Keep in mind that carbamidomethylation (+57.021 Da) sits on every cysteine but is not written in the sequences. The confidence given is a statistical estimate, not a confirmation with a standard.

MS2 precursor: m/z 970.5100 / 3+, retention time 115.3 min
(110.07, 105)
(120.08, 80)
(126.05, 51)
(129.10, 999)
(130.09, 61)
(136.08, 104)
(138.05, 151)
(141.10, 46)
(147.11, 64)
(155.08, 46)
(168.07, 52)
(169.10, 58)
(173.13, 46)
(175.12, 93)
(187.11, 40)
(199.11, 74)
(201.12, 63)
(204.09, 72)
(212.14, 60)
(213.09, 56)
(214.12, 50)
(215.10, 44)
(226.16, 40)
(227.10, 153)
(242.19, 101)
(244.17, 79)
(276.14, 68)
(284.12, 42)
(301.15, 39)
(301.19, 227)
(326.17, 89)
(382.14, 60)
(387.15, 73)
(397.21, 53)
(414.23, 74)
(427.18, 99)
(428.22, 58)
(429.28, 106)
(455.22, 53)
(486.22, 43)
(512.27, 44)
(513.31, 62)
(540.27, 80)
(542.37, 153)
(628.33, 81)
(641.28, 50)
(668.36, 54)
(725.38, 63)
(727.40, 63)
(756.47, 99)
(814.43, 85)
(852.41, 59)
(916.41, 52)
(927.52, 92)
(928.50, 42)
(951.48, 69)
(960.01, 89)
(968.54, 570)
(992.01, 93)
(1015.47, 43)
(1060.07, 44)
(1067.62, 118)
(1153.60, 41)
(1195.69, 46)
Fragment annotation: {"147.11": "y1", "244.17": "y2", "301.19": "y3", "429.28": "y4", "542.37": "y5", "756.47": "y7", "968.54": "y9", "1067.62": "y10", "1195.69": "y11", "992.01": "y18(2+)", "242.19": "b2", "414.23": "b4", "513.31": "b5", "628.33": "b6", "727.40": "b7", "814.43": "b8", "927.52": "b9", "1153.60": "b11", "129.10": "y1-H2O", "130.09": "y1-NH3", "226.16": "y2-H2O", "960.01": "y18-CH4SO(2+)", "141.10": "b3-H2O(2+)", "397.21": "b4-NH3", "199.11": "b4-NH3(2+)", "301.15": "int(KGD)", "326.17": "int(PEV)", "387.15": "int(GDVD)", "427.18": "int(PDVD)", "455.22": "int(PEVE)", "540.27": "int(PDVDI)", "641.28": "int(PEVEGE)"}
Plausible peptides:
  LKGDVDVSLPEVEGEM[+15.9949]KVPDVDIKGPK (secure, 99%)
Chemical formula: C127H213N31O44S; Monoisotopic mass: 2908.5103 Da; Mass error: -0.7 ppm; Cleavages seen: 17 of 26; Protein: Neuroblast differentiation-associated protein AHNAK (AHNAK, Q09666); Residues: 1337-1363; Organism: Homo sapiens; Order taken from the database: L1-K2, G3-D4, P10-E11, V12-M16, P19-D20, V21-D22

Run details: The sample was taken from Homo sapiens. Experimental condition: material: primary fibroblasts; treatment: untreated control; extract: cytoplasmic fraction; method: LC-MS/MS data-dependent, Q Exactive, label-free. Enzymatic digestion was performed using trypsin. Fragmentation was done with HCD.